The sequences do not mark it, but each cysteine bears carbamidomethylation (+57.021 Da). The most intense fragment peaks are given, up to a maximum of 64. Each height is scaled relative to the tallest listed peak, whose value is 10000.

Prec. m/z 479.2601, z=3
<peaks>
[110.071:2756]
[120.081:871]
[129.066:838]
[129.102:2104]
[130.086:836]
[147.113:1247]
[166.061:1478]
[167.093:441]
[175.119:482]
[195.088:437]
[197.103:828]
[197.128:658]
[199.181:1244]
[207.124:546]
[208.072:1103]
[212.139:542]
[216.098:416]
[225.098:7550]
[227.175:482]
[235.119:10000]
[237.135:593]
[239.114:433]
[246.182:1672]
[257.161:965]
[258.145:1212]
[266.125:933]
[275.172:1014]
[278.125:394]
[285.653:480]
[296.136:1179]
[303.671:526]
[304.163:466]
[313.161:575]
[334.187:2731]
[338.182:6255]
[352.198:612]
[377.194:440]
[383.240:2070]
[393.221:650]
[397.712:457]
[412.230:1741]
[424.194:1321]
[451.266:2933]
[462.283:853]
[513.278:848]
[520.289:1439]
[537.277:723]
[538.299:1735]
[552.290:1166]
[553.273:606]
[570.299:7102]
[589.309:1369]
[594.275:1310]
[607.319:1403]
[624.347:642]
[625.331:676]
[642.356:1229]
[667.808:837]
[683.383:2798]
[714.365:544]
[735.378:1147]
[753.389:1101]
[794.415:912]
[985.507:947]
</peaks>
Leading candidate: SHIISSQIGTHQK
How sure: secure
Cleavages seen: 11 of 12 | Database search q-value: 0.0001 | Source protein: tRNA N6-adenosine threonylcarbamoyltransferase (tsaD, A0A857DLM0) | Residues: 32-44 | Precursor neutral mass: 1434.758 Da | Residues whose order the peaks leave open: S1-H2
Matched peaks: immonium H at 110.071, y1-18 at 129.102, y1-17 at 130.086, y1 at 147.113, a2 at 197.103, int. II-28 at 199.181, int. SQ at 216.098, b2 at 225.098, int. II at 227.175, int. TH at 239.114, y2-18 at 257.161, y2-17 at 258.145, int. HQ at 266.125, y2 at 275.172, int. GTH-18 at 278.125, y5^2 at 285.653, int. GTH at 296.136, b6-18^2 at 304.163, b3 at 338.182, b7^2 at 377.194, y7-17^2 at 397.712, y3 at 412.230, int. GTHQ at 424.194, b4 at 451.266, y4 at 513.278, b5-18 at 520.289, b5 at 538.299, y5-18 at 552.290, y5-17 at 553.273, y5 at 570.299, b6-18 at 607.319, b6 at 625.331, y6 at 683.383, b7-18 at 735.378, b7 at 753.389, y7-17 at 794.415, y9 at 985.507

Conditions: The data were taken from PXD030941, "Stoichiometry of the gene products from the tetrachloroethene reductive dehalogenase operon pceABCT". The material is from Dehalobacter restrictus. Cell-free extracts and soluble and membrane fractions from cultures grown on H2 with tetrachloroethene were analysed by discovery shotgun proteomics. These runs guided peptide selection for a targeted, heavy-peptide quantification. Digested with trypsin. Spectra were recorded on Orbitrap Exploris 480 using HCD fragmentation.